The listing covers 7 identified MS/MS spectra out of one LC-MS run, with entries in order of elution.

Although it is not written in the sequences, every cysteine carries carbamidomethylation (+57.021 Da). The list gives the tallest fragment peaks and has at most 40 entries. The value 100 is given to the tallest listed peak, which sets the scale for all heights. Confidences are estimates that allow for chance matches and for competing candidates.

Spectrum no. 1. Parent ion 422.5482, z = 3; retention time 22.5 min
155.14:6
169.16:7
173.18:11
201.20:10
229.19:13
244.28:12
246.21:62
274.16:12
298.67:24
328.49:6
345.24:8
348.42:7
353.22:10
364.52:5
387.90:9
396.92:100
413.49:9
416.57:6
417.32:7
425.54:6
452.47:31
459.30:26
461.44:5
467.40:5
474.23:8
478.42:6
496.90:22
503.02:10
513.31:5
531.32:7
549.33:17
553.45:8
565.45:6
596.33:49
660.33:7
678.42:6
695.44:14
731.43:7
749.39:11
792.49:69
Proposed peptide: CLAEPVHGSAPK
Certainty: almost certain
Theoretical neutral mass: 1264.6234 Da
Precursor mass error: -0.5 ppm
Cleavages seen: 8 of 11
Neutral mass: 1264.623 Da
Fragment matches:
  173.18 b3++
  244.28 y2
  246.21 a2
  274.16 b2
  298.67 y6++
  345.24 b3
  348.42 y7++
  387.90 y8-H2O++
  396.92 y8++
  452.47 y9-H2O++
  459.30 y5
  461.44 y9++
  467.40 b9-H2O++
  474.23 b4
  496.90 y10++
  503.02 b10-H2O++
  553.45 y11++
  596.33 y6
  678.42 y7-NH3
  695.44 y7
  792.49 y8

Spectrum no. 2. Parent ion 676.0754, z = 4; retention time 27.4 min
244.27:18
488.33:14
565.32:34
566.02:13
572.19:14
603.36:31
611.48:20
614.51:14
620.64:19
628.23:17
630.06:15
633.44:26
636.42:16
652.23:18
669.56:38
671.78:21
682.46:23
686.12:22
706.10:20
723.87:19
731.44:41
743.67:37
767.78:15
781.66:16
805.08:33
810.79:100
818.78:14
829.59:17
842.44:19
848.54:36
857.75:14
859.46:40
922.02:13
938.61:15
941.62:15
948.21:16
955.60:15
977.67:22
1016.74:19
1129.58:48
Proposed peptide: ETQLNYAYRPQPPADQM(+15.99)AIDHAR
Certainty: almost certain
Theoretical neutral mass: 2700.2714 Da
Precursor mass error: +0.4 ppm
Cleavages seen: 6 of 22
Neutral mass: 2700.272 Da
Fragment matches:
  611.48 y5
  628.23 y16+++
  669.56 y12++
  671.78 precursor-H2O++++
  682.46 y6
  731.44 b12++
  829.59 y7
  941.62 y16++
  955.60 a8

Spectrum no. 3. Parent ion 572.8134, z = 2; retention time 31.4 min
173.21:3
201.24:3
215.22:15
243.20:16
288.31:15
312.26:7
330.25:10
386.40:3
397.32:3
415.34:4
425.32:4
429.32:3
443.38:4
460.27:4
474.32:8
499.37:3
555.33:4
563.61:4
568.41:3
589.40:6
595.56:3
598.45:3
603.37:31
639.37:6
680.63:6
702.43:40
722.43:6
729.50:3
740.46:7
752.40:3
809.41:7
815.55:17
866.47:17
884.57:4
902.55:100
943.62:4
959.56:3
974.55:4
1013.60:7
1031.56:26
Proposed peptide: IESLVEADLR
Certainty: almost certain
Theoretical neutral mass: 1143.6136 Da
Precursor mass error: -1.1 ppm
Cleavages seen: 7 of 9
Neutral mass: 1143.612 Da
Fragment matches:
  215.22 a2
  243.20 b2
  288.31 y2
  312.26 b3-H2O
  330.25 b3
  415.34 a4
  425.32 b4-H2O
  443.38 b4
  474.32 y4
  603.37 y5
  702.43 y6
  815.55 y7
  884.57 y8-H2O
  902.55 y8
  1013.60 y9-H2O
  1031.56 y9

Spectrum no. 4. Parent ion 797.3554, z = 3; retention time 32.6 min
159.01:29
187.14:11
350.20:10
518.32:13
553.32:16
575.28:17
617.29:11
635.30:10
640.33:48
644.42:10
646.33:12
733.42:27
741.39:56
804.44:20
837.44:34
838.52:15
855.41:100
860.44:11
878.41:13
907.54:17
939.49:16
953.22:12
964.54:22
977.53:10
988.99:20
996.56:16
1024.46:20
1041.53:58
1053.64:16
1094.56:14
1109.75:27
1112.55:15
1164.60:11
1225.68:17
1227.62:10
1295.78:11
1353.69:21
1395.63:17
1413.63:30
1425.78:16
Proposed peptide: SVYEGVQDVGEDAWNTSSYQR
Certainty: almost certain
Theoretical neutral mass: 2389.0458 Da
Precursor mass error: -0.6 ppm
Cleavages seen: 11 of 20
Neutral mass: 2389.044 Da
Fragment matches:
  187.14 b2
  350.20 b3
  553.32 y4
  617.29 b6-H2O
  635.30 b6
  640.33 y5
  741.39 y6
  837.44 y7-H2O
  838.52 y7-H2O M+1
  855.41 y7
  860.44 b8-H2O
  878.41 b8 or y15++
  977.53 b9
  1024.46 y8-NH3
  1041.53 y8
  1094.56 y9-H2O
  1112.55 y9
  1227.62 y10
  1395.63 y12-H2O
  1413.63 y12

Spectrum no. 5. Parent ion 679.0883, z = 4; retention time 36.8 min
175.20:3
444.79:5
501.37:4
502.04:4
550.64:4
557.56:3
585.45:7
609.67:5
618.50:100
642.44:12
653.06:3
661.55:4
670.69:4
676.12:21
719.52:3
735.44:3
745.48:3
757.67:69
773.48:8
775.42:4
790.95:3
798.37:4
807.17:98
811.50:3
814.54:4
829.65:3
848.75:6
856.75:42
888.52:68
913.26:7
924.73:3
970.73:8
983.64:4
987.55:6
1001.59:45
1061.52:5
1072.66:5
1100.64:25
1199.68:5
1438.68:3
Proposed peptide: VREDGEAEDVGVEDLEVDDRVLVR
Certainty: highly likely
Close rivals: RLDSLGMDLVVYDPYISEERADR as its M+1 isotope [less likely]
Theoretical neutral mass: 2712.3202 Da
Precursor mass error: +1.4 ppm
Cleavages seen: 5 of 23
Neutral mass: 2712.324 Da
Fragment matches, assuming the first:
  175.20 y1
  501.37 b9++
  557.56 b5
  642.44 y5
  757.67 y6
  807.17 b15++ or y14++
  856.75 y15++
  983.64 b9-H2O
  1001.59 b9
  1072.66 a10
  1100.64 b10 or y9

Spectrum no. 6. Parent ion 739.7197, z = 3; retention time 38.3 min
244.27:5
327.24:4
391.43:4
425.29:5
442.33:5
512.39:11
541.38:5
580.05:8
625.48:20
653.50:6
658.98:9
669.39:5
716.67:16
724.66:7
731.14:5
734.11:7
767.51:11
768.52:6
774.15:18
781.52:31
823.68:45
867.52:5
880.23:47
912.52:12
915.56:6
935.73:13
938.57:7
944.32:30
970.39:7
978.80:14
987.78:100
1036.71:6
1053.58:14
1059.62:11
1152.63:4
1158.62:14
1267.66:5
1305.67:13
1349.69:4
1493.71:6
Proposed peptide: SGVSQLVDRTDFMGVLSHLR
Certainty: almost certain
Theoretical neutral mass: 2216.1372 Da
Precursor mass error: +0.0 ppm
Cleavages seen: 13 of 19
Neutral mass: 2216.137 Da
Fragment matches:
  244.27 b3
  391.43 y7++
  425.29 y3
  442.33 b5-NH3
  512.39 y4
  580.05 b11++
  625.48 y5
  658.98 y17+++
  716.67 y12++
  724.66 y6
  734.11 precursor-H2O+++
  774.15 y13++
  781.52 y7
  823.68 y14++
  880.23 y15++
  912.52 y8
  944.32 y16++
  978.80 y17-H2O++
  987.78 y17++
  1059.62 y9
  1158.62 b11
  1305.67 b12
  1493.71 b14

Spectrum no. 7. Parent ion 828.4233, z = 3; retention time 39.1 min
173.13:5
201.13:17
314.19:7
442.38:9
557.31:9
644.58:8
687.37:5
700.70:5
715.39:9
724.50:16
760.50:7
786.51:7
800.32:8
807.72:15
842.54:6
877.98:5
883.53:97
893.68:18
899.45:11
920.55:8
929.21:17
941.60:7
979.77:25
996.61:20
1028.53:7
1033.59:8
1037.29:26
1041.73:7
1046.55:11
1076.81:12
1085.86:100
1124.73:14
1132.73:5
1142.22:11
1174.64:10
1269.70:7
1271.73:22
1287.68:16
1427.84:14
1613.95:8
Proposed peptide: AELPDTAGDWGVFKIPALESGGPR
Certainty: almost certain
Theoretical neutral mass: 2482.2492 Da
Precursor mass error: -0.5 ppm
Cleavages seen: 16 of 23
Neutral mass: 2482.248 Da
Fragment matches:
  173.13 a2
  201.13 b2
  314.19 b3
  442.38 y9++
  557.31 b11++
  715.39 y7
  724.50 y21+++
  786.51 y8
  807.72 y15++
  842.54 a9
  883.53 y9
  893.68 y17++
  929.21 y18++
  941.60 b18++
  979.77 y19++
  996.61 y10
  1037.29 y20++
  1076.81 y21-H2O++
  1085.86 y21++
  1124.73 y11
  1142.22 y22++
  1271.73 y12
  1427.84 y14
  1613.95 y15

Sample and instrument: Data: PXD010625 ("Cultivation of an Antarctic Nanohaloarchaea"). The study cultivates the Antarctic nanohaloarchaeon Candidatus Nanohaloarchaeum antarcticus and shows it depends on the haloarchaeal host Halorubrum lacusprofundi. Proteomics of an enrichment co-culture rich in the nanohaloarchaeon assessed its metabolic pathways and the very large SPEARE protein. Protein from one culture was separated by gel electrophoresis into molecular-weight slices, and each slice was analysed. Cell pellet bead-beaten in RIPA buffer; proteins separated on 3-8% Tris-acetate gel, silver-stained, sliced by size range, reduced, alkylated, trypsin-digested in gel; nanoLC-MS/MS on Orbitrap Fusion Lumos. Recorded for this sample: run type: fraction series; organism: Candidatus Nanohaloarchaeum antarcticus with Halorubrum lacusprofundi (enrichment co-culture); material: cells (whole cell protein extract); extract: SDS-PAGE gel slice, in-gel trypsin digest; fraction: gel slice 52-95 kDa. Proteolysis: trypsin. The instrument in this experiment was Orbitrap Fusion Lumos. Low-resolution MS/MS; allow 0.5 m/z on fragment masses.